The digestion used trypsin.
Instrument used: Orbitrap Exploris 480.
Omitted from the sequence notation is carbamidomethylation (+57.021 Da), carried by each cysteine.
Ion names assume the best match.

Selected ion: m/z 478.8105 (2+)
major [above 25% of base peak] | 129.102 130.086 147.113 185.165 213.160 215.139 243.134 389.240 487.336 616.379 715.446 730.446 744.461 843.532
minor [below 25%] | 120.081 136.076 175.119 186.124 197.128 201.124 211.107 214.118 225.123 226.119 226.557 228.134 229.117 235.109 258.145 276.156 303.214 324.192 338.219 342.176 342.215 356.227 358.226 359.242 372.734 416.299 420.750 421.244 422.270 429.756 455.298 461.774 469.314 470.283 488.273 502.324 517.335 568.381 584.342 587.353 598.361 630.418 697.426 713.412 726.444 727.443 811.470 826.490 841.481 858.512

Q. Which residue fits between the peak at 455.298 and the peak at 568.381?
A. A gap of 113.083 fits leucine or isoleucine (L/I), residue mass 113.084.

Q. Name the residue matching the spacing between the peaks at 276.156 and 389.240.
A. A residue mass of 113.084, that of leucine or isoleucine (L/I), matches the observed gap of 113.084.

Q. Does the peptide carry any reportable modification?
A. None to report.

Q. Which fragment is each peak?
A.
| m/z | ion |
|---|---|
| 147.113 | y1+ |
| 276.156 | y2+ |
| 389.240 | y3+ |
| 502.324 | y4+ |
| 630.418 | y5+ |
| 744.461 | y6+ |
| 372.734 | y6++ |
| 843.532 | y7+ |
| 422.270 | y7++ |
| 213.160 | b2+ |
| 455.298 | b4+ |
| 568.381 | b5+ |
| 129.102 | y1-H2O+ |
| 130.086 | y1-NH3+ |
| 258.145 | y2-H2O+ |
| 726.444 | y6-H2O+ |
| 185.165 | a2+ |
| 186.124 | internal VN-CO |
| 214.118 | internal VN |
| 215.139 | internal LE-CO |
| 225.123 | internal LE-H2O |
| 243.134 | internal LE |
| 342.215 | internal VNK |
| 356.227 | internal NKL |
| 469.314 | internal NKLL |

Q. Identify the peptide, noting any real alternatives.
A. IVNKLLEK (confidence 0.99)

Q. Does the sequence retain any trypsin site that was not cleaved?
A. After K4; 1 in total.

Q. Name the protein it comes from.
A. Probable 2,3-bisphosphoglycerate-independent phosphoglycerate mutase (apgM, H9UC07), residues 204 to 211.

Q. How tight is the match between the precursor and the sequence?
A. Error -0.2 ppm vs. calculated m/z 478.8106.